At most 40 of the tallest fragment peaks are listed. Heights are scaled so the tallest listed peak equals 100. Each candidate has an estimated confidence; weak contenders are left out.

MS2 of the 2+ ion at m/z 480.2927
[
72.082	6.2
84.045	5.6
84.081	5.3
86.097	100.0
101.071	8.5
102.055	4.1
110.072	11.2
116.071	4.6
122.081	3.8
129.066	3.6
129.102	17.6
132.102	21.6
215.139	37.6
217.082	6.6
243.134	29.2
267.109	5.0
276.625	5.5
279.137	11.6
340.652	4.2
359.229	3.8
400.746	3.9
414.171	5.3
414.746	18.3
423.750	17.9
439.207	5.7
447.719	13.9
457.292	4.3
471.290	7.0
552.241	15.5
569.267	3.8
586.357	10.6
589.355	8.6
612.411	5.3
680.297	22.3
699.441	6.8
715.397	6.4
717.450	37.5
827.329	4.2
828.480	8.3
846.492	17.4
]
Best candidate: IEKLKSEL [45%]; else LEKEKSLL [20%]; else LEKKLSEL [20%]
Measured neutral mass: 958.571 Da
Matched peaks for the first candidate: 84.045 is Imm-E-H2O | 84.081 is Imm-K-NH3 | 86.097 is Imm-L/I | 102.055 is Imm-E | 132.102 is y1 | 215.139 is a2 | 217.082 is int SE | 243.134 is b2 | 359.229 is y6²⁺ | 414.746 is b7²⁺ | 423.750 is y7²⁺ | 471.290 is parent-H2O²⁺ | 589.355 is y5 | 612.411 is b5 | 699.441 is b6 | 717.450 is y6 | 828.480 is b7 | 846.492 is y7

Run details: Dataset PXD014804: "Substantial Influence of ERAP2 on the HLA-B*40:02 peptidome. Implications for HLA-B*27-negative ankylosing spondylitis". Sample: Homo sapiens. Sample details: strain: HMy2.C1R transfected with HLA-B*40:02; material: B lymphoblastoid cells; extract: HLA class I-bound peptides (W6/32 immunoaffinity, acid elution). Enzyme: none (no digestion step). These are HCD spectra acquired on Q Exactive.